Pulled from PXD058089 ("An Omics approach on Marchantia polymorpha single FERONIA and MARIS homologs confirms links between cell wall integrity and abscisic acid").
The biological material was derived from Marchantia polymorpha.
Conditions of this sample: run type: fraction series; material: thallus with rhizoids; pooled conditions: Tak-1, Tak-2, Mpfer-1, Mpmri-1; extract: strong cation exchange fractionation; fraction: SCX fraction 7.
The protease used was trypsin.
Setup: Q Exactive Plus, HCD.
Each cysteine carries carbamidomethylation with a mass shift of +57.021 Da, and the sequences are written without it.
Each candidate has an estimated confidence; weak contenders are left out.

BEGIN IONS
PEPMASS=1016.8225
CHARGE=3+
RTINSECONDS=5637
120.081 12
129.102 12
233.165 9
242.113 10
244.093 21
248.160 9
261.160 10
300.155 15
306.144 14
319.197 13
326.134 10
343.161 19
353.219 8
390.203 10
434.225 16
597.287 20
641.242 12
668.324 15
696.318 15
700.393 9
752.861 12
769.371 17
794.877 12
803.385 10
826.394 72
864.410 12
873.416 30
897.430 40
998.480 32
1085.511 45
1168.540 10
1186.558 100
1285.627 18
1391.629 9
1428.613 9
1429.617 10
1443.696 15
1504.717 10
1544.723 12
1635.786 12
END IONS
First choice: QDVEDAFTKVEEITGTVTSTAGTAYDATK
Confidence in the match: 0.99
Modified residues: none; Formula: C130H206N32O52; Cleavages seen: 17 of 28; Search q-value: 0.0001; Observed mass: 3047.446 Da
Peaks accounted for: 120.081 [imm(F)], 129.102 [y1-H2O], 244.093 [b2], 248.160 [y2], 319.197 [y3], 326.134 [b3-NH3], 343.161 [b3], 434.225 [y4], 597.287 [y5], 641.242 [b6-NH3], 668.324 [y6], 696.318 [b12(2+)], 752.861 [b13(2+)], 769.371 [y7], 794.877 [b14-NH3(2+)], 803.385 [b14(2+)], 826.394 [y8], 873.416 [b16-H2O(2+)], 897.430 [y9], 998.480 [y10], 1085.511 [y11], 1168.540 [y12-H2O], 1186.558 [y12], 1285.627 [y13], 1391.629 [b12], 1443.696 [y15], 1504.717 [b13]